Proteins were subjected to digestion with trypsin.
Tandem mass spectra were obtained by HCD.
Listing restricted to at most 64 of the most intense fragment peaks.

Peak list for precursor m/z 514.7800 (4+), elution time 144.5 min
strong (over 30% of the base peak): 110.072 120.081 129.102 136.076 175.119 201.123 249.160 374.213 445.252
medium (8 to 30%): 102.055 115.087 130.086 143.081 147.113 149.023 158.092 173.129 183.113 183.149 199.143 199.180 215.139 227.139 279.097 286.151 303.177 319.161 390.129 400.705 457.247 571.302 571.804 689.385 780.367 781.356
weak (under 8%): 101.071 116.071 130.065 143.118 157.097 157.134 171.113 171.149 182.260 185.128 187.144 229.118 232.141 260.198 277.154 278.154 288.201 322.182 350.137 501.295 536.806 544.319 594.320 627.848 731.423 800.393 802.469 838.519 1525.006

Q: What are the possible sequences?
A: KNFSVSHLLDLEEVAAAGR (fairly high, 90%)

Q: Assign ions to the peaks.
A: 175.119 is y1 +R, 232.141 is y2 +G, 303.177 is y3 +A, 374.213 is y4 +A, 445.252 is y5 +A, 544.319 is y6 +V, 400.705 is b7^2, 457.247 is b8^2 +L, 571.302 is b10^2 +LD, 627.848 is b11^2 +L, 158.092 is y1-NH3, 286.151 is y3-NH3, 102.055 is E immonium, 110.072 is H immonium, 120.081 is F immonium, 571.804 is b10^2 isotope

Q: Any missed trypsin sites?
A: Cleavage did not occur after K1; the total is 1.